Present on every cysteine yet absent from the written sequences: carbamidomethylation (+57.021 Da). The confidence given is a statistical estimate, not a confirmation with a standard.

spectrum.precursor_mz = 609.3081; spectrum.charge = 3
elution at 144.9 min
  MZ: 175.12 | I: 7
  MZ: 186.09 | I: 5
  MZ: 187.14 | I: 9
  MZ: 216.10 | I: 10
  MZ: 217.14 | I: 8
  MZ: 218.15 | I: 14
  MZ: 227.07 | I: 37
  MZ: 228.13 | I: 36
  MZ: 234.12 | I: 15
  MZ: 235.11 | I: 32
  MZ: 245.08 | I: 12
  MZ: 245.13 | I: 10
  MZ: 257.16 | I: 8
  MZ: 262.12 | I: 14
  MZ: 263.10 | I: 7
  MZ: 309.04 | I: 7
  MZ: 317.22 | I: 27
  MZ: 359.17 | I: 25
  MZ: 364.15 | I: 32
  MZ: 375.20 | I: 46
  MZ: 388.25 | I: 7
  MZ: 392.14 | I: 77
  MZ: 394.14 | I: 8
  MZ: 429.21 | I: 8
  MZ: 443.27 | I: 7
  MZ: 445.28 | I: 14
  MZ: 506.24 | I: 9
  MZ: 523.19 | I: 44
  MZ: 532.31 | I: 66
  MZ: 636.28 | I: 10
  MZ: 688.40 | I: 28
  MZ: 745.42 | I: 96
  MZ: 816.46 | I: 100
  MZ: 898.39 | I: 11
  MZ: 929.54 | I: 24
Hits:
* (+42.01)-SDFMINFLAGGVSGAVAK [secure, 99%]
Calculated monoisotopic mass: 1824.9080 Da
Matched intensity: 93%
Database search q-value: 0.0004
Protein: ADP/ATP translocase (ANT1, B8BR30)
Position in protein: 2-19
Stretches of unproven order: S1-D2, N6-F7, G11-V12, A17-K18
Matched peaks: int(AGG) 186.09, int(SGA) 216.10, int(MI-28) 217.14, y2 218.15, b2-18 227.07, int(IN) 228.13, int(NF-28) 234.12, int(DF-28) 235.11, b2 245.08, int(MI) 245.13, int(NF) 262.12, int(DF) 263.10, y3 317.22, int(MIN) 359.17, a3 364.15, int(INF) 375.20, y4 388.25, b3 392.14, int(DFM) 394.14, y5 445.28, int(FMIN) 506.24, b4 523.19, y6 532.31, b5 636.28, y8 688.40, y9 745.42, y10 816.46, y11 929.54

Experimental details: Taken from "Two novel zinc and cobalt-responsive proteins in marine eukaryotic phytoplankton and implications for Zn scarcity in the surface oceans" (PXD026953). Digested with trypsin. Tandem mass spectra were obtained on Q Exactive.